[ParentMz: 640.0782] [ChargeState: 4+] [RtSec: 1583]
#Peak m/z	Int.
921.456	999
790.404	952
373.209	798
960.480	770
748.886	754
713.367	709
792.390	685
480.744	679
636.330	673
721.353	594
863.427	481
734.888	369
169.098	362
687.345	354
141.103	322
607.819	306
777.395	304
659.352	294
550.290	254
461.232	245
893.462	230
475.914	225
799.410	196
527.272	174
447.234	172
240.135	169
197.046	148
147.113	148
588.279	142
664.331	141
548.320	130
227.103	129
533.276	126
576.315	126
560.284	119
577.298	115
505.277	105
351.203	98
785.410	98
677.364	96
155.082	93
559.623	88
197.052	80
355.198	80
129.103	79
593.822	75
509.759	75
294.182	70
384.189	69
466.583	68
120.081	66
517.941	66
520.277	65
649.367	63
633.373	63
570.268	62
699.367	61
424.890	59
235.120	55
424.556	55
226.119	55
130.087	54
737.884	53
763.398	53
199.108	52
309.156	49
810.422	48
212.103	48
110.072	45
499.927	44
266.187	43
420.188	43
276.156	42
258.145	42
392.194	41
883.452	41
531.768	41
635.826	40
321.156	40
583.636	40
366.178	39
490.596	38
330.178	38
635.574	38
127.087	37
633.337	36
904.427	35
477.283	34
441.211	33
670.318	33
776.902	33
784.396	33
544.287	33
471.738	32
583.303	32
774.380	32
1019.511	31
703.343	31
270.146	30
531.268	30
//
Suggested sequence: RQHQHPHPPVGPGATPAAGSGFPEK
Reliability: very high, 99%
Modifications: none; Molecular formula: C113H169N37O32; Theoretical neutral mass: 2556.2734 Da; Error: +4.0 ppm; Matched intensity: 80%; Protein: Signal-induced proliferation-associated 1-like protein 3 (SIPA1L3, O60292); Residues: 1588-1612; Residues the ladder does not order: R1-Q4, P9-V10, P12-G13
Assigned peaks:
imm H	110.072
imm F	120.081
int GP-CO	127.087
y1-H2O	129.103
y1-NH3	130.087
int PA-CO	141.103
y1	147.113
int GP	155.082
int PA	169.098
int TP	199.108
int GPG	212.103
int PGA	226.119
int PE	227.103
int HP	235.120
int PAA	240.135
y2-H2O	258.145
int ATP	270.146
y2	276.156
int PPV	294.182
int PPVG	351.203
y3-H2O	355.198
y3	373.209
b6-NH3++	384.189
b11+++	424.556
b11+++ 13C	424.890
int PAAGSG	441.211
b7++	461.232
y10-H2O++	471.738
b13+++	475.914
y10++	480.744
int PPVGPG	505.277
b8++	509.759
y4	520.277
y11++	531.268
b15+++	533.276
b4	550.290
y5	577.298
b10++	607.819
parent-H2O++++	635.574
parent-NH3++++	635.826
b11++	636.330
a5	659.352
y6	664.331
b5-NH3	670.318
b5	687.345
y7-H2O	703.343
b13++	713.367
y7	721.353
b14++	748.886
y8-H2O	774.380
b6	784.396
b15-H2O++	790.404
y8	792.390
b15++	799.410
y9	863.427
b17++	883.452
a7	893.462
b7-NH3	904.427
b7	921.456
y10	960.480
b21++	1019.511

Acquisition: Sample from Homo sapiens. Sample conditions: strain: HEK293; material: cells; fraction: 10. The digestion used trypsin. Which fragmentation method? HCD.